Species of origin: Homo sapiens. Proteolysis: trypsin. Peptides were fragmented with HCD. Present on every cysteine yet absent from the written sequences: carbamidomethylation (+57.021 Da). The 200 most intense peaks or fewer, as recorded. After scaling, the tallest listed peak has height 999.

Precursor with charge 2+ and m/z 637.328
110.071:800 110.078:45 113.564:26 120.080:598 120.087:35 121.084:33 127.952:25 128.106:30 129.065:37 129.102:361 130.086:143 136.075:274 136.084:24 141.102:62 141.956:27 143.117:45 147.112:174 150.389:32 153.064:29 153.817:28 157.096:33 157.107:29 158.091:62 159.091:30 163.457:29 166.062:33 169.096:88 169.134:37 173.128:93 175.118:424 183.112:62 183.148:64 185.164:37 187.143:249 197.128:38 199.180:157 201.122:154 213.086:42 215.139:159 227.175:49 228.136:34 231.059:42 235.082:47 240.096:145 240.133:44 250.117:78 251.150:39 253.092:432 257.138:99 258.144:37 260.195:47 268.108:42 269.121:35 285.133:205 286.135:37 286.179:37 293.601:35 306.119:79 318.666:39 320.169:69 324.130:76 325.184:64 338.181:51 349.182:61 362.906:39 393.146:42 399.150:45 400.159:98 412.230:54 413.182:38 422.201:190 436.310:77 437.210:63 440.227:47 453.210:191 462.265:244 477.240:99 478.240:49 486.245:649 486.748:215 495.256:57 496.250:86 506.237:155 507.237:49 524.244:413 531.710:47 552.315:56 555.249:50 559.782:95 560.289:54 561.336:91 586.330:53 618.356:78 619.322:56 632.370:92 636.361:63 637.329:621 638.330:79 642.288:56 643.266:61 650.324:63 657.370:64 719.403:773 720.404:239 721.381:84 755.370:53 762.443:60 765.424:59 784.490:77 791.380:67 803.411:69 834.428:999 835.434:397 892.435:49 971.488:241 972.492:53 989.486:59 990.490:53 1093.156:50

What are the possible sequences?
#1 [Acetyl]-LFHDSAVTSVR | 0.99

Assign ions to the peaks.
| m/z | ion |
|---|---|
| 110.07 | immonium H |
| 120.08 | immonium F |
| 121.08 | immonium F 13C |
| 128.11 | a1 |
| 157.11 | y1-18 |
| 158.09 | y1-17 |
| 173.13 | internal VT-28 |
| 175.12 | y1 |
| 183.11 | internal VT-18 |
| 201.12 | internal VT |
| 240.13 | internal SAV-18 |
| 253.09 | internal HD |
| 257.14 | internal FH-28 |
| 258.14 | internal SAV |
| 285.13 | internal FH |
| 286.14 | internal FH 13C |
| 400.16 | internal FHD |
| 412.23 | a3 |
| 440.23 | b3 |
| 462.27 | y4 |
| 477.24 | y9-18^2 |
| 486.25 | y9^2 |
| 486.75 | y9^2 13C |
| 555.25 | b4 |
| 559.78 | y10^2 |
| 560.29 | y10^2 13C |
| 561.34 | y5 |
| 632.37 | y6 |
| 637.33 | precursor^2 |
| 642.29 | b5 |
| 719.40 | y7 |
| 720.40 | y7 13C |
| 834.43 | y8 |
| 835.43 | y8 13C |
| 971.49 | y9 |
| 972.49 | y9 13C |

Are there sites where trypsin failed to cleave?
No, none.

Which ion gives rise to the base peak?
m/z 834.428 is labelled y8, which refers to the last 8 residues (DSAVTSVR), charge 1+.

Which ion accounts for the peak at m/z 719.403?
m/z 719.403 is identified as y7, representing the last 7 residues (SAVTSVR), charge 1+.

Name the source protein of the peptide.
DDB1- and CUL4-associated factor 4 (DCAF4, Q8WV16), residues 367 to 377.